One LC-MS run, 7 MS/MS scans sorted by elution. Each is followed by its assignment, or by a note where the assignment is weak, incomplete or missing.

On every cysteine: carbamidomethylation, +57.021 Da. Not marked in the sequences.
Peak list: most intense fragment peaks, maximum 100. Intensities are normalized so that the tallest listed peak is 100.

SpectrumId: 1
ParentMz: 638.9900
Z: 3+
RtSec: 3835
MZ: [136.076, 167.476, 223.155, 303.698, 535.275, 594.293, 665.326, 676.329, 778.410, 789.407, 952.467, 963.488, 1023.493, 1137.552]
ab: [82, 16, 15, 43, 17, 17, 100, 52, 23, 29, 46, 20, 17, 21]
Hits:
  HIVEDALNAYINGDDKK - very likely, 90%
Elemental formula: C83H131N23O29; Backbone bonds with an ion: 7 of 16; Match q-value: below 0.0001; Measured neutral mass: 1913.948 Da
Explained peaks:
136.076,Y immonium
223.155,a2
594.293,b5
665.326,b6
676.329,y6
778.410,b7
789.407,y7
952.467,y8
963.488,b9
1023.493,y9
1137.552,y10

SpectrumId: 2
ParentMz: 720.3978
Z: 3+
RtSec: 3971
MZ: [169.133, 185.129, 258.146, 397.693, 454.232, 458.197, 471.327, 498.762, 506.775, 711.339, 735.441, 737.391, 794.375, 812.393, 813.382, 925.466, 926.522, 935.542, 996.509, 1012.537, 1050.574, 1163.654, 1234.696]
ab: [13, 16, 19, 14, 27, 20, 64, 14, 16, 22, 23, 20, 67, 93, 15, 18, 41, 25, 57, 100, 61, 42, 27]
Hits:
  RDDAPVGTLAIDSIYTPVKK - very likely, 90%
Elemental formula: C96H159N25O31; Backbone bonds with an ion: 9 of 19; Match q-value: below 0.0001; Measured neutral mass: 2158.172 Da
Explained peaks:
185.129,internal LA
258.146,internal VGT
397.693,b8-H2O²⁺
454.232,b9-H2O²⁺
458.197,b4
471.327,y4
498.762,b10²⁺
711.339,b7
735.441,y6
794.375,b8-H2O
812.393,b8
925.466,b9
935.542,y8
996.509,b10
1050.574,y9
1163.654,y10
1234.696,y11

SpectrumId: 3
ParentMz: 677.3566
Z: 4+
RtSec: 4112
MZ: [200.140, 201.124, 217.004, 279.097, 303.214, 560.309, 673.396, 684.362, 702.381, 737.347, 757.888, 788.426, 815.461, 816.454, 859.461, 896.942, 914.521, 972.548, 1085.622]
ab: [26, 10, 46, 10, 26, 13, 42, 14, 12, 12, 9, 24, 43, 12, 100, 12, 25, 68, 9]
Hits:
  LKATNSSLVYDSNNNLIADLGAEKR - very likely, 90%
Elemental formula: C115H192N34O41; Backbone bonds with an ion: 11 of 24; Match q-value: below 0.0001; Measured neutral mass: 2705.397 Da
Explained peaks:
200.140,internal KA
201.124,internal SL
279.097,internal YD
303.214,y2
560.309,y5
673.396,y6
684.362,b7-H2O
702.381,b7
757.888,y14²⁺
788.426,y7
815.461,b8
859.461,y8
896.942,y16²⁺
914.521,b9
972.548,y9
1085.622,y10

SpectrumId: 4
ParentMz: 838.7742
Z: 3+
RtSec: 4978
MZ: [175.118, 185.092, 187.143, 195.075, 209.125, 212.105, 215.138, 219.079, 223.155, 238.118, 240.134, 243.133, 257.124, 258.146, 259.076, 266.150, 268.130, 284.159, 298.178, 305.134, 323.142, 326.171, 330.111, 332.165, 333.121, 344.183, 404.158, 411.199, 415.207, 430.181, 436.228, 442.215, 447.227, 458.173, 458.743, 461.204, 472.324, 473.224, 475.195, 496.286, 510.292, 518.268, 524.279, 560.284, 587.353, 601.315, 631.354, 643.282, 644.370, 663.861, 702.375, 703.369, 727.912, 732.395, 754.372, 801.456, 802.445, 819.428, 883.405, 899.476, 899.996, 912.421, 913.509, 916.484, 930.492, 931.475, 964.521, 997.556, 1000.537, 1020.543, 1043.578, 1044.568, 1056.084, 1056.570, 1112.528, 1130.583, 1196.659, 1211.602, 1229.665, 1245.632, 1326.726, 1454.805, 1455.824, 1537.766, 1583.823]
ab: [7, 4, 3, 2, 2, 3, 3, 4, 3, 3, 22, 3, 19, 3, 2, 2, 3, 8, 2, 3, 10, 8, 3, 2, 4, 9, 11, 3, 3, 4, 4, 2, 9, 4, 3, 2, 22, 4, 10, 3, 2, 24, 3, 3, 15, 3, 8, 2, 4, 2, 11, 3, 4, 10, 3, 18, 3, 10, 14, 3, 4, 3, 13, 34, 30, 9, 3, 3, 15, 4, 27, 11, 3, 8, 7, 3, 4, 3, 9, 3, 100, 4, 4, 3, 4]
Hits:
  AGQM(ox)AIETIEKPSVIEVDDAIIR - near certain, 99%
Elemental formula: C108H184N28O38S; Backbone bonds with an ion: 13 of 22; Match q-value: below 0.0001; Measured neutral mass: 2513.301 Da
Explained peaks:
175.118,y1
185.092,internal PS
187.143,internal TI-CO
215.138,internal TI
219.079,internal M(ox)A
240.134,internal EK-H2O
243.133,internal IE
257.124,b3
258.146,internal EK
266.150,internal PSV-H2O
284.159,internal PSV
326.171,internal IET-H2O
332.165,internal M(ox)AI
333.121,internal GQM(ox)
344.183,internal IET
404.158,b4
411.199,b5-CH4SO
458.173,b5-NH3
461.204,internal M(ox)AIE
472.324,y4
473.224,internal ETIE
475.195,b5
524.279,b6-CH4SO
587.353,y5
663.861,y12²⁺
702.375,y6
727.912,y13²⁺
754.372,b8-CH4SO
801.456,y7
930.492,y8
1043.578,y9
1056.084,y19²⁺
1229.665,y11
1326.726,y12
1454.805,y13
Further peaks fit a co-eluting peptide: NAHIGFNEPGTAFSSQTHLVDLTPSTIAANSR/4 at m/z 839.17, with b4 436.228, y4 447.227, y5 518.268, y6 631.354, y7 732.395, y8 819.428, b8 883.405, y9 916.484

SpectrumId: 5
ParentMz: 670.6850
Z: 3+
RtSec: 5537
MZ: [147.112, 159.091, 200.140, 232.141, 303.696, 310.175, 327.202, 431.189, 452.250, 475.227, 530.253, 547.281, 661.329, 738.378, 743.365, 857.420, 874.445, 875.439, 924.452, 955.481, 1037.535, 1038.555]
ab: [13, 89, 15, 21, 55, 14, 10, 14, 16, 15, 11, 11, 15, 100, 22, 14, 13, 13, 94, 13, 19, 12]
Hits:
  QVYGVNVGGVIWGTQAAYK - near certain, 99%
Elemental formula: C93H140N24O26; Backbone bonds with an ion: 9 of 18; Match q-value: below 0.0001; Measured neutral mass: 2009.033 Da
Explained peaks:
147.112,y1
159.091,W immonium
200.140,a2
310.175,y2
327.202,internal GGVI
431.189,b4-NH3
452.250,y4
530.253,b5-NH3
547.281,b5
661.329,b6
738.378,y7
743.365,b7-NH3
857.420,b9-NH3
874.445,b9
924.452,y8
955.481,b10-H2O
1037.535,y9

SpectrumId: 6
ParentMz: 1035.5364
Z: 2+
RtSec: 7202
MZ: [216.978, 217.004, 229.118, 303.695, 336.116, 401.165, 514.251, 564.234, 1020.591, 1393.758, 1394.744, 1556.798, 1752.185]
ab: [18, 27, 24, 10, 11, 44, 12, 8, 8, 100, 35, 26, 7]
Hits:
  GDIDIYPEFTGTITSSLLK - toss-up, 60%
  another sequence or form - toss-up, 40%
Measured neutral mass: 2069.058 Da
Explained peaks:
229.118,internal DI
401.165,b4
514.251,b5
1020.591,y10
1393.758,y13
1556.798,y14

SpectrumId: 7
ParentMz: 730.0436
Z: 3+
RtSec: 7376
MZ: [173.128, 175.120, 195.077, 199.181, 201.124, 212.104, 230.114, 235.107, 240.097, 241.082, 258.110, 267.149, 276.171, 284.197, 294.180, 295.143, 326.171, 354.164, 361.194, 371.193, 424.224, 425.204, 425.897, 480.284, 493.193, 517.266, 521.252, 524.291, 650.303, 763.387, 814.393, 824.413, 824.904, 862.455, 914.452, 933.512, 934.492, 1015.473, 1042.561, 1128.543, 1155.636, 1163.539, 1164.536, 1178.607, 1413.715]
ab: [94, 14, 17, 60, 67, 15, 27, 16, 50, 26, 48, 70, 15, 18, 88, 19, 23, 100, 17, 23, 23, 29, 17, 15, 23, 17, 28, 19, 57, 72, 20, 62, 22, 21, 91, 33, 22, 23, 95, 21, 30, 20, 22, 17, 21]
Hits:
  QEIAVSFEEIKTDFASVFK - near certain, 99%
Elemental formula: C101H154N22O32; Backbone bonds with an ion: 9 of 18; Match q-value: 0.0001; Measured neutral mass: 2187.109 Da
Explained peaks:
230.114,a2
235.107,internal SF
240.097,b2-H2O
241.082,b2-NH3
258.110,b2
276.171,y2-H2O
284.197,internal IAV
294.180,y2
354.164,b3-NH3
371.193,b3
424.224,b4-H2O
425.204,b4-NH3
480.284,y4
493.193,internal SFEE
824.413,y14²⁺
914.452,y8
1015.473,b9-H2O
1042.561,y9
1128.543,b10-H2O
1155.636,y10
1413.715,y12

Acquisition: The sample was sourced from Streptococcus mutans serotype C. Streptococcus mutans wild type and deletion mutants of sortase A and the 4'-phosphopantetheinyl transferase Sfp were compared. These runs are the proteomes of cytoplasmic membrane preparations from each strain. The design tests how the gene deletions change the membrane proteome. Conditions of this sample: material: cytoplasmic membrane; medium: Terleckyj defined medium; genotype: sfp deletion. The digestion used trypsin. For these measurements the instrument was Q Exactive HF.